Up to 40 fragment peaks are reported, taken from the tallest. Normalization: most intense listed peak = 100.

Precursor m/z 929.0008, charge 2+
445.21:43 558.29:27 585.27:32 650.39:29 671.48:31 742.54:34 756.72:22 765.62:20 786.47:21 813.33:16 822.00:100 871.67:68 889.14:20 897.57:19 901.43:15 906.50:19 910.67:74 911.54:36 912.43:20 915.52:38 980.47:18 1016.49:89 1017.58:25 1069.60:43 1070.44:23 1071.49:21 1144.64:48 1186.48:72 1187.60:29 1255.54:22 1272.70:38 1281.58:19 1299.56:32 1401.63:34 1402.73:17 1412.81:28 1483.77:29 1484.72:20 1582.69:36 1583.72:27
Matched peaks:
445.21	y4
558.29	y5
671.48	y6
786.47	y7
915.52	y8
1016.49	y9
1144.64	y10
1272.70	y11
1401.63	y12
765.62	y13++
822.00	y14++
871.67	y15++
585.27	b5
1186.48	b10
1299.56	b11
650.39	b11++
1412.81	b12
1483.77	b13
742.54	b13++
1582.69	b14
1281.58	b11-H2O
813.33	a7
1017.58	y9 13C
1187.60	b10 13C
1402.73	y12 13C
1484.72	b13 13C
1583.72	b14 13C
Peptide call: DVLQEQKTEDIIAVQK
Probability correct: 0.99
Other contenders: none found
Molecular formula: C80H137N21O29 | Calculated mass: 1855.9891 Da | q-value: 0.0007

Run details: Digested with trypsin. These are CID spectra acquired on LTQ Orbitrap Velos. Fragments were measured at unit resolution, so match them within 0.5 m/z.